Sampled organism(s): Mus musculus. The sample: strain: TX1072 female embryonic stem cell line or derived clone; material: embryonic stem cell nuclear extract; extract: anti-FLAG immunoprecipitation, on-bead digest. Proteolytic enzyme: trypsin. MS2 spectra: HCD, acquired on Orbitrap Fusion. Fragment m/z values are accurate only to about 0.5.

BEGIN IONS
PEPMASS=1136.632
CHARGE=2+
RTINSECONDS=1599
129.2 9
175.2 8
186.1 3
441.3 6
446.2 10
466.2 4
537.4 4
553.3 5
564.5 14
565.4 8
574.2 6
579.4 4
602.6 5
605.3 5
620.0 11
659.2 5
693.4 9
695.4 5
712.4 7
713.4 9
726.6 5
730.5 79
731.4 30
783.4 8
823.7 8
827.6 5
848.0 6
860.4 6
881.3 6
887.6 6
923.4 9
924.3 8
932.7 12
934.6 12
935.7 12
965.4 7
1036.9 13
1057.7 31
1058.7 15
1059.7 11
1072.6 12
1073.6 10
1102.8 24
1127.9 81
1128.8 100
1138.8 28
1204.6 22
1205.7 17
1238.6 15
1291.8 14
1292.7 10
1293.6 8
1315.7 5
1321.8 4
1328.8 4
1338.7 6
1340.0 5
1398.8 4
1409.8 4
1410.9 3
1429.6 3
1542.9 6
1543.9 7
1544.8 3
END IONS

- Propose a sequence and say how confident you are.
  KVAAGHELQPLAIVDQRPSSR
Chance of being right: 99%

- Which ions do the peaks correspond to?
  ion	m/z
y1 +R	175.2
y4 +PSS	446.2
y5 +R	602.6
y6 +Q	730.5
y9 +IVD	1057.7
y10 +A	1128.8
y12 +PL	1338.7
y20^2	1072.6
b6	564.5
b7 +E	693.4
b9 +LQ	934.6
b13	1328.8
b15 +VD	1542.9
y6-H2O	712.4
y6-NH3	713.4
y12-NH3	1321.8
b14-H2O	1409.8
p-H2O^2	1127.9
y6 M+1	731.4
y9 M+1	1058.7